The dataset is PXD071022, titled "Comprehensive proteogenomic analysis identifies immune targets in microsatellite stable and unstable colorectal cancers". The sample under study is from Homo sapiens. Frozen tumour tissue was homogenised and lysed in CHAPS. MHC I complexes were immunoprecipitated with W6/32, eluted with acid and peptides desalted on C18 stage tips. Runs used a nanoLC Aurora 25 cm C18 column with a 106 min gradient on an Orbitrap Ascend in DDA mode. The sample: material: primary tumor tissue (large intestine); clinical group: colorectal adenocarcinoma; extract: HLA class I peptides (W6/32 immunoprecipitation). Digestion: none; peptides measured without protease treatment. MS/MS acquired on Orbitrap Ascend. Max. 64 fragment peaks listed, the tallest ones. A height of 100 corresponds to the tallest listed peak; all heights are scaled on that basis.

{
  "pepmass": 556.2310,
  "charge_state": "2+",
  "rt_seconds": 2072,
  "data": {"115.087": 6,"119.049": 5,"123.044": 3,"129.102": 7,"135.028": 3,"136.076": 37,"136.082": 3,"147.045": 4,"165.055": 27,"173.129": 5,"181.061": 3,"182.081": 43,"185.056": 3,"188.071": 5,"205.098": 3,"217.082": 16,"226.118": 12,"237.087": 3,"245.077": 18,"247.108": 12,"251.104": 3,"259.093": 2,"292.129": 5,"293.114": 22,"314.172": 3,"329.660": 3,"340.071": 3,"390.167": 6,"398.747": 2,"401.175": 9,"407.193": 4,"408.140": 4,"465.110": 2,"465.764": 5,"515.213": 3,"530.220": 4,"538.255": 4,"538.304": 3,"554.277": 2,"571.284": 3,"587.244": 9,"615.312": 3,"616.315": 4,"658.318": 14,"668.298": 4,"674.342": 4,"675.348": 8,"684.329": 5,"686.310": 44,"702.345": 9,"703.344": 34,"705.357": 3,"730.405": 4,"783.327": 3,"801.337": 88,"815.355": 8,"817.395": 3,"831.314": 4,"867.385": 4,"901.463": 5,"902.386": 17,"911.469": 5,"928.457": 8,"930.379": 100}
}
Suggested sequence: DEREGVDEY [secure, 99%]
Modifications: none
Formula: C45H66N12O21
Error: +0.8 ppm
Intensity explained: 62%
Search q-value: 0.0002
Observed mass: 1110.447 Da
Residues whose order the peaks leave open: D1-E2
Assigned peaks:
930.38	b8
801.34	b7
686.31	b6
182.08	y1
136.08	Imm-Y
293.11	y2-H2O
245.08	b2
902.39	a8
217.08	a2
658.32	a6
587.24	b5
401.18	b3
867.39	y7
668.30	b6-H2O
408.14	y3-H2O
530.22	b4
783.33	b7-H2O